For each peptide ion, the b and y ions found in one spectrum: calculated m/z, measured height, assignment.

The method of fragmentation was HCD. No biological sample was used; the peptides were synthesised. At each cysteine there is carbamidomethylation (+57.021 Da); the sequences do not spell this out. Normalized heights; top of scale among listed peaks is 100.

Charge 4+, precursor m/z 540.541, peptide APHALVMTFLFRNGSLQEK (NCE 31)
(147.1128 21) [y1]
(169.0972 1) [b2]
(276.1554 9) [y2]
(306.1561 10) [b3]
(377.1932 9) [b4]
(404.2140 3) [y3]
(466.2514 3) [y8^2]
(490.2773 25) [b5]
(517.2980 3) [y4]
(539.7856 66) [y9^2]
(589.3456 44) [b6]
(596.3276 100) [y10^2]
(604.3301 6) [y5]
(661.3515 7) [y6]
(669.8619 79) [y11^2]
(720.3862 85) [b7]
(775.3945 3) [y7]
(785.9059 18) [y13^2]
(821.4338 9) [b8]
(968.5023 3) [b9]

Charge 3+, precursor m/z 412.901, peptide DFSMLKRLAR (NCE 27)
(175.1190 3) [y1]
(263.1026 6) [b2]
(322.2217 2) [y5^2]
(378.7638 4) [y6^2]
(444.2840 12) [y7^2]
(487.8000 100) [y8^2]
(561.3342 5) [y9^2]

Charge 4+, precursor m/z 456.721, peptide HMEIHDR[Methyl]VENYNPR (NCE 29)
(136.5895 4) [y2^2]
(175.1190 32) [y1]
(269.1067 49) [b2]
(272.1717 100) [y2]
(311.8168 3) [b7^3]
(324.6497 12) [b5^2]
(382.1632 3) [b6^2]
(386.2146 41) [y3]
(387.8538 15) [b9^3]
(398.1493 39) [b3]
(425.8681 30) [b10^3]
(438.5497 36) [y10^3]
(467.2216 4) [b7^2]
(476.2444 19) [y11^3]
(511.2333 31) [b4]
(516.7558 4) [b8^2]
(518.2369 3) [b12^3]
(531.2780 16) [y8^2]
(549.2780 24) [y4]
(562.9387 24) [y13^3]
(581.2771 30) [b9^2]
(588.7914 95) [y9^2]
(638.2986 99) [b10^2]
(657.3209 49) [y10^2]
(663.3209 8) [y5]
(713.8629 14) [y11^2]
(719.8303 15) [b11^2]
(778.3842 10) [y12^2]

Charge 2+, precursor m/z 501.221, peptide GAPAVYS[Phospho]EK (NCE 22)
(129.0659 2) [b2]
(226.1186 1) [b3]
(297.1557 2) [b4]
(396.2242 2) [b5]
(437.1913 100) [y7^2]
(443.1537 1) [y3]
(606.2171 3) [y4]
(705.2855 4) [y5]
(776.3226 4) [y6]
(873.3754 8) [y7]

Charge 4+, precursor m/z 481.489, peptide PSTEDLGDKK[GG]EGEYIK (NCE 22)
(147.1128 3) [y1]
(185.0921 2) [b2]
(260.1969 1) [y2]
(286.1397 1) [b3]
(395.8631 1) [b10^3]
(408.5471 2) [y9^3]
(415.1823 6) [b4]
(423.2602 3) [y3]
(427.5542 8) [y10^3]
(438.8773 2) [b11^3]
(465.2489 29) [y11^3]
(500.8986 2) [b13^3]
(503.5912 1) [y12^3]
(530.2093 75) [b5]
(552.3028 2) [y4]
(554.8035 3) [y8^2]
(580.2880 3) [y14^3]
(592.9478 1) [b15^3]
(593.2910 2) [b10^2]
(609.3243 9) [y5]
(612.3170 16) [y9^2]
(640.8277 100) [y10^2]
(643.2933 2) [b6]
(697.3698 6) [y11^2]
(738.3668 2) [y6]
(754.8832 3) [y12^2]
(819.4045 2) [y13^2]
(832.3759 2) [b14^2]

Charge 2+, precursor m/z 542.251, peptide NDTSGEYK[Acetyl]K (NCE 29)
(147.1128 40) [y1]
(230.0771 68) [b2]
(317.2183 27) [y2]
(331.1248 13) [b3]
(377.1925 2) [y6^2]
(480.2816 27) [y3]
(609.3243 13) [y4]
(666.3457 67) [y5]
(753.3777 100) [y6]
(854.4254 85) [y7]
(969.4524 9) [y8]

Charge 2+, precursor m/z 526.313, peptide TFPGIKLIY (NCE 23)
(182.0812 6) [y1]
(249.1234 24) [b2]
(402.2549 100) [y7^2]
(475.7891 1) [y8^2]
(706.4498 2) [y6]
(757.4607 1) [b7]
(803.5026 54) [y7]
(870.5447 4) [b8]

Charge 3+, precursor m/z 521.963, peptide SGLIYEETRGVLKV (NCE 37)
(118.0863 9) [y1]
(145.0608 23) [b2]
(246.1812 57) [y2]
(258.1448 100) [b3]
(336.2318 1) [y6^2]
(359.2653 9) [y3]
(371.2289 5) [b4]
(386.7556 4) [y7^2]
(451.2769 8) [y8^2]
(515.3552 3) [y5]
(515.7982 15) [y9^2]
(597.3299 73) [y10^2]
(653.8719 22) [y11^2]
(671.4563 3) [y6]
(710.4139 2) [y12^2]
(772.5040 18) [y7]
(901.5466 28) [y8]
(1030.5891 46) [y9]
(1193.6525 29) [y10]

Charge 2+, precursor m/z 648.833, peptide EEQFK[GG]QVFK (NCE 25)
(147.1128 53) [y1]
(259.0925 23) [b2]
(294.1812 84) [y2]
(382.2267 2) [y5^2]
(387.1510 26) [b3]
(393.2496 35) [y3]
(455.7609 11) [y6^2]
(519.7902 43) [y7^2]
(521.3082 75) [y4]
(534.2195 8) [b4]
(584.3115 10) [y8^2]
(763.4461 93) [y5]
(776.3574 11) [b5]
(904.4159 5) [b6]
(910.5145 100) [y6]
(1003.4843 15) [b7]
(1038.5731 43) [y7]
(1150.5527 14) [b8]
(1167.6157 1) [y8]